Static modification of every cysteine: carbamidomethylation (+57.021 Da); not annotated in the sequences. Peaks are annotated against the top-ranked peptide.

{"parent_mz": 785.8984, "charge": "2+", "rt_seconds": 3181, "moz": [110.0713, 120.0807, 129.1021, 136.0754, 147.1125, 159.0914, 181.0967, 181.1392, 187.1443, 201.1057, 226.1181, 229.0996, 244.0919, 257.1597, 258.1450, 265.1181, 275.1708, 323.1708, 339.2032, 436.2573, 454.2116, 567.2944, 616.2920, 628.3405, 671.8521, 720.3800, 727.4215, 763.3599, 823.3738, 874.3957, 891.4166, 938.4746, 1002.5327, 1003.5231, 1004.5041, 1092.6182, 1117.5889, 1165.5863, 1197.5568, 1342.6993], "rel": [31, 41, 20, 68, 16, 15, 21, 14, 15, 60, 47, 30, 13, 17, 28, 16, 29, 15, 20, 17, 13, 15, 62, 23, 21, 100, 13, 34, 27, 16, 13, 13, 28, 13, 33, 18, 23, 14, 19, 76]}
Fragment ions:
  120.0807 imm. F
  129.1021 y1-H2O+
  147.1125 y1+
  201.1057 a2+
  226.1181 internal-PQ
  229.0996 b2+
  244.0919 internal-DQ
  257.1597 y2-H2O+
  258.1450 y2-NH3+
  275.1708 y2+
  323.1708 internal-PPQ
  339.2032 internal-PQI
  436.2573 internal-PPQI
  454.2116 b4+
  567.2944 b5+
  616.2920 y5+
  671.8521 y11++
  720.3800 y12++
  763.3599 y6+
  874.3957 y7-NH3+
  891.4166 y7+
  938.4746 b8-NH3+
  1004.5041 y8+
  1117.5889 y9+
  1342.6993 y11+
Likeliest peptide: MPPQIIQFPEDQK
Match confidence: very high, 99%
Modifications: none
Calculated monoisotopic mass: 1569.7861 Da
Explained intensity: 70%
From protein: Myosin light chain kinase, smooth muscle (MYLK, Q15746)
Residues: 1236-1248
Neutral mass: 1569.782 Da
Residues whose order the peaks leave open: P3-Q4, P9-D11

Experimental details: Sample origin: Homo sapiens. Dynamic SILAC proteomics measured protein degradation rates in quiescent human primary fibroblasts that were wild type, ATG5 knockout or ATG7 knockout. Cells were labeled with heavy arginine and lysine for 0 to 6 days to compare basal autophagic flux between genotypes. Recorded for this sample: strain: HCA2-hTert; material: primary fibroblasts; genotype: ATG5 knockout; treatment: heavy SILAC labeling (13C6 Arg, 13C6 Lys); time: 4 days of labeling; medium: SILAC MEM with 15% dialyzed FBS; setting: confluent quiescent culture; fraction: 4. Fragmentation by HCD.